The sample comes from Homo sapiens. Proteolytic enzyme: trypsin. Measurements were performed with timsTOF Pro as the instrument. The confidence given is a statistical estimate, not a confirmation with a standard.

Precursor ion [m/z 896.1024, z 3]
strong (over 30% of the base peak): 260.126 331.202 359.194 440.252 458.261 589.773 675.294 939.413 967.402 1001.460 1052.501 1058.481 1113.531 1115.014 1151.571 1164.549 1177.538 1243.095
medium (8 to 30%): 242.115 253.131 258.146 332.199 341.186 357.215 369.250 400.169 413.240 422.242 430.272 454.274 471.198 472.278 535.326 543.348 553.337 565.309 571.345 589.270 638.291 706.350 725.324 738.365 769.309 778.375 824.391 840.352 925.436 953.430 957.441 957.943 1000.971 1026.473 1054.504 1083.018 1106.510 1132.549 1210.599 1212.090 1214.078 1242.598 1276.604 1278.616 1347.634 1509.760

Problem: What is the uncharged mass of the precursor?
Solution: The neutral mass is 2685.285 Da, from (m/z − 1.00728) × 3.

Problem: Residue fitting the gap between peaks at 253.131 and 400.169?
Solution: The residue matching the gap of 147.038 is methionine (M) with oxidation, residue mass 147.035.

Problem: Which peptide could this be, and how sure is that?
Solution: TTGVVLDSGDGVTHAVPIYEGFAM(+15.99)PH
Conf.: secure, 99%

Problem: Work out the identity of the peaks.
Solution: 242.115 [b3-H2O], 253.131 [y2], 258.146 [int(TGV)], 260.126 [b3], 341.186 [b4-H2O], 357.215 [int(TGVV)], 359.194 [b4], 369.250 [int(GVVL)], 400.169 [y3], 440.252 [b5-H2O], 458.261 [b5], 471.198 [y4], 543.348 [a6], 553.337 [b6-H2O], 571.345 [b6], 589.270 [y10²⁺], 675.294 [y6], 957.441 [y18²⁺], 957.943 [y18²⁺ iso1], 967.402 [y8], 1000.971 [y19²⁺], 1026.473 [y20-CH4SO²⁺], 1058.481 [y20²⁺], 1083.018 [y21-CH4SO²⁺], 1113.531 [y10-CH4SO], 1115.014 [y21²⁺], 1132.549 [y22-CH4SO²⁺], 1164.549 [y22²⁺], 1177.538 [y10], 1210.599 [y24-CH4SO²⁺], 1214.078 [y23²⁺], 1242.598 [y24²⁺], 1243.095 [y24²⁺ iso1], 1276.604 [y11], 1347.634 [y12], 1509.760 [b16]

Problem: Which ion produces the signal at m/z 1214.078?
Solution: That peak, m/z 1214.078, is y23²⁺: the last 23 residues (VVLDSGDGVTHAVPIYEGFAMPH), charge 2+.

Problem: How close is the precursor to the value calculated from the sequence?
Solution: +4.1 ppm, based on a calculated m/z of 896.0988.

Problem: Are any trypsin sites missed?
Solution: The peptide contains none.